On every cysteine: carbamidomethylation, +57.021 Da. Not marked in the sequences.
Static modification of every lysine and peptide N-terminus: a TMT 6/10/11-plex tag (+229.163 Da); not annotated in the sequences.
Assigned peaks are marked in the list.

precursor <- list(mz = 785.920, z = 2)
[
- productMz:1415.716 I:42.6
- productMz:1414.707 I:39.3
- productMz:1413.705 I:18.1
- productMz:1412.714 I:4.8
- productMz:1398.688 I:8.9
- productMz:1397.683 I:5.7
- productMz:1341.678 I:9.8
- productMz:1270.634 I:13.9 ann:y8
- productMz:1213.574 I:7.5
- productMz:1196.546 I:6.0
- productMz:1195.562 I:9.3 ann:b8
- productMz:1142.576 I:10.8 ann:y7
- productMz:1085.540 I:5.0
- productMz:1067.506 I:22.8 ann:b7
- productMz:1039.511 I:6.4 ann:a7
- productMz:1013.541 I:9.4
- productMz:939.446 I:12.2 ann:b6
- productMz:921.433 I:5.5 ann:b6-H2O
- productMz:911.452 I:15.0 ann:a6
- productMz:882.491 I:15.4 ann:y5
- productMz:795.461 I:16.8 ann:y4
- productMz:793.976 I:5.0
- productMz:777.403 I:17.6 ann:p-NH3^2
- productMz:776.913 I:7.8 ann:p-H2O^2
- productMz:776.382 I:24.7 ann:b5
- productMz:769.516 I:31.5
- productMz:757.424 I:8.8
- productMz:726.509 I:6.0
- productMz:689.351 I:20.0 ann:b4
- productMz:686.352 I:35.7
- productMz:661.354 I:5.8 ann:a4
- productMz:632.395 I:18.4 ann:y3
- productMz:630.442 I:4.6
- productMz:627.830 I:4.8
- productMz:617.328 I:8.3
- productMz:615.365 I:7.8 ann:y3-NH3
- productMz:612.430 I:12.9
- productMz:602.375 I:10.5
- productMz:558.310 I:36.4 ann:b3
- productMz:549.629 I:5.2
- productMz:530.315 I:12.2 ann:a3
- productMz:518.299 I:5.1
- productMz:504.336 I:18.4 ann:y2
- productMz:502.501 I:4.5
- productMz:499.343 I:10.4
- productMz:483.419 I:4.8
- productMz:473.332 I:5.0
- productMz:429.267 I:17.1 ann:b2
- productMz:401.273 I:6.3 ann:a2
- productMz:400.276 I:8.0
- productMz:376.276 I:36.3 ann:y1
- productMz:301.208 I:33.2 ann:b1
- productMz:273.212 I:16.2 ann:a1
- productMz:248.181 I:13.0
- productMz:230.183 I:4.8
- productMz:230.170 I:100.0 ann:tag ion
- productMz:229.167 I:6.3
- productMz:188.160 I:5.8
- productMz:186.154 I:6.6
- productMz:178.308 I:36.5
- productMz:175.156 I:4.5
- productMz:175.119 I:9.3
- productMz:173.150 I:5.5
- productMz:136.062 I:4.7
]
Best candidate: AQEMSYQQK
Est. probability: 0.99
Elemental formula: C62[13C]8H113N15[15N]2O21S
Calculated monoisotopic mass: 1569.8227 Da
Matched intensity: 54%
Measured neutral mass: 1569.825 Da
Order taken from the database: none

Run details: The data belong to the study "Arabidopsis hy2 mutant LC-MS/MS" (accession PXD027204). Source organism: Arabidopsis thaliana. Sample details: strain: Col-4; material: seedlings; genotype: wild type; medium: half-strength Murashige and Skoog, 1% sucrose, agar; fraction: 5. Digestion: trypsin. Instrument and fragmentation method: Orbitrap Fusion Lumos, HCD.